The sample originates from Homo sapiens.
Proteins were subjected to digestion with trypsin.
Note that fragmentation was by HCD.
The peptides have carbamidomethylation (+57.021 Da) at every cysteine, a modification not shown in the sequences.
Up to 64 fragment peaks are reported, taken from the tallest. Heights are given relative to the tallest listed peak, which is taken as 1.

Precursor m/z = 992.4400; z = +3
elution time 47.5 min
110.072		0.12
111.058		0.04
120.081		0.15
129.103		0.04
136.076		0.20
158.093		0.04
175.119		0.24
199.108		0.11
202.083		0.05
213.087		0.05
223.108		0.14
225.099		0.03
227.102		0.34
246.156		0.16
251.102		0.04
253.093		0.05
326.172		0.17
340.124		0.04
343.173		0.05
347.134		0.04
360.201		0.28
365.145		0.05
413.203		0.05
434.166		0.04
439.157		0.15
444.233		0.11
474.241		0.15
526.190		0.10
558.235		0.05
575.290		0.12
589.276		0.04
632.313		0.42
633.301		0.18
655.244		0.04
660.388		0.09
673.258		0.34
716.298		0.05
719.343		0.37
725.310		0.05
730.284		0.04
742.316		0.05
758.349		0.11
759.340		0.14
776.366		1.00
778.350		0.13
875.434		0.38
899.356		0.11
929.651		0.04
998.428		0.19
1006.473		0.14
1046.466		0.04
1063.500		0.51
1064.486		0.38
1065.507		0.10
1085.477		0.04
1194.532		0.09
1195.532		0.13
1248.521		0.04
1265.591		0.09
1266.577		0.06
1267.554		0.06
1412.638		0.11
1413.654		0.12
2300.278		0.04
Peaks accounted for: {"175.119": "y1 +R", "246.156": "y2 +A", "360.201": "y3 +N", "474.241": "y4 +N", "575.290": "y5 +T", "632.313": "y6 +G", "719.343": "y7 +S", "776.366": "y8 +G", "875.434": "y9 +V", "1006.473": "y10 +M", "1063.500": "y11 +G", "1194.532": "y12 +M", "1265.591": "y13 +A", "633.301": "y13 2+", "1412.638": "y14 +F", "558.235": "b5", "673.258": "b6 +D", "899.356": "b8 +PE", "998.428": "b9 +V", "1248.521": "b11 +SY", "725.310": "b13 2+ +NS", "158.093": "y1-NH3", "343.173": "y3-NH3", "758.349": "y8-H2O", "759.340": "y8-NH3", "1046.466": "y11-NH3", "655.244": "b6-H2O", "716.298": "b13-H2O 2+", "199.108": "int PE-CO", "202.083": "int NS", "213.087": "int DP", "223.108": "int SY-CO", "225.099": "int SH", "227.102": "int PE", "251.102": "int SY", "253.093": "int HD", "326.172": "int PEV", "340.124": "int SHD", "347.134": "int SYN-H2O", "365.145": "int SYN", "413.203": "int PEVS", "439.157": "int HDAD", "110.072": "Imm-H", "120.081": "Imm-F", "136.076": "Imm-Y", "1195.532": "y12 M+1"}
Interpretation: FSHDADPEVSYNSIFAMGMVGSGTNNAR picked at isotope +1 - 80% / FSHDADPEVSYN[+0.9840]SIFAMGMVGSGTNNAR - 10%
Either deamidation, or the instrument picked a heavier isotope.
Observed mass: 2974.298 Da (M+1 peak)